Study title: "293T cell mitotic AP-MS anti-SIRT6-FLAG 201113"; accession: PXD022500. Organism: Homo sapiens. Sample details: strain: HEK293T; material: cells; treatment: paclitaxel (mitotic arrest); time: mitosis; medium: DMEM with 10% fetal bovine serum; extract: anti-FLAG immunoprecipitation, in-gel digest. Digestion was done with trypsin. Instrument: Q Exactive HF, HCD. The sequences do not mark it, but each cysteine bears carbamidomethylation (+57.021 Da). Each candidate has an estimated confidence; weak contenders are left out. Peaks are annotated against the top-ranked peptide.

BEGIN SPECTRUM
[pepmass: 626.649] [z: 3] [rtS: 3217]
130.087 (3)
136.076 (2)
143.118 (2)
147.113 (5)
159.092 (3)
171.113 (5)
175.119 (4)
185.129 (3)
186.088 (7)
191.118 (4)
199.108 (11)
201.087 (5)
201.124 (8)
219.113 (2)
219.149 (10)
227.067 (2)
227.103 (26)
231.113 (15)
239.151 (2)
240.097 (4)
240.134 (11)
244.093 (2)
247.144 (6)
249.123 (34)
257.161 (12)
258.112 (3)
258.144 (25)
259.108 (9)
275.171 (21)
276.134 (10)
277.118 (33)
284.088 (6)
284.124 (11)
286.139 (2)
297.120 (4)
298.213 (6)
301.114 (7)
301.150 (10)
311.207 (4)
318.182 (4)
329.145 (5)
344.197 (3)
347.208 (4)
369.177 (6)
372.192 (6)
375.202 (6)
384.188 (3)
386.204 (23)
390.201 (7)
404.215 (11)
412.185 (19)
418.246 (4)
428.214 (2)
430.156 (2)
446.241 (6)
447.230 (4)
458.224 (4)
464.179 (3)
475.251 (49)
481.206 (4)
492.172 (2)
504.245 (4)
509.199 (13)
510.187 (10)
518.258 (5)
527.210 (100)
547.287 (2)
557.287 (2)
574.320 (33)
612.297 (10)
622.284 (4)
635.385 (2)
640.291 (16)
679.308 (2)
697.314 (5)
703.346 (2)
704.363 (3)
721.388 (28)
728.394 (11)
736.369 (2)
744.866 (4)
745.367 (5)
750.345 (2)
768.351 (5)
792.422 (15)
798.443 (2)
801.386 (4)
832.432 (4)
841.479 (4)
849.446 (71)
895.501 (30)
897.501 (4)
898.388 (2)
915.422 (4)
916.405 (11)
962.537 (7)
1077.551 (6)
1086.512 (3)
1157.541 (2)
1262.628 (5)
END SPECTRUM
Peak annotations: 147.113 y1 | 275.171 y2 | 404.215 y3 | 475.251 y4 | 574.320 y5 | 721.388 y6 | 792.422 y7 | 849.446 y8 | 962.537 y9 | 1077.551 y10 | 1262.628 y12 | 744.866 y14^2 | 277.118 b2 | 390.201 b3 | 801.386 b7 | 916.405 b8 | 1086.512 b10 | 1157.541 b11 | 130.087 y1-NH3 | 257.161 y2-H2O | 258.144 y2-NH3 | 386.204 y3-H2O | 458.224 y4-NH3 | 557.287 y5-NH3 | 704.363 y6-NH3 | 259.108 b2-H2O | 372.192 b3-H2O | 898.388 b8-H2O | 249.123 a2 | 143.118 internal-IG-CO | 171.113 internal-IG | 186.088 internal-GQ | 191.118 internal-AF-CO | 199.108 internal-PE-CO | 201.087 internal-AE | 219.113 internal-AF | 219.149 internal-FV-CO | 227.103 internal-PE | 244.093 internal-QD | 247.144 internal-FV | 276.134 internal-GAF | 284.124 internal-PEG | 286.139 internal-DIG | 301.114 internal-GQD | 318.182 internal-AFV | 329.145 internal-AEQ | 375.202 internal-GAFV | 412.185 internal-PEGQ | 428.214 internal-VAEQ | 430.156 internal-EGQD | 527.210 internal-PEGQD | 640.291 internal-PEGQDI | 745.367 y14^2 M+1
Proposed sequence: EFLPEGQDIGAFVAEQK
Reliability: 99%
Elemental formula: C85H128N20O28
Calculated monoisotopic mass: 1876.9207 Da
Bond coverage: 13 of 16
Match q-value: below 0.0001
Source protein: Eukaryotic translation initiation factor 4 gamma 1 (EIF4G1, Q04637)
Position in protein: 1405-1421
Species: Homo sapiens
Observed mass: 1876.925 Da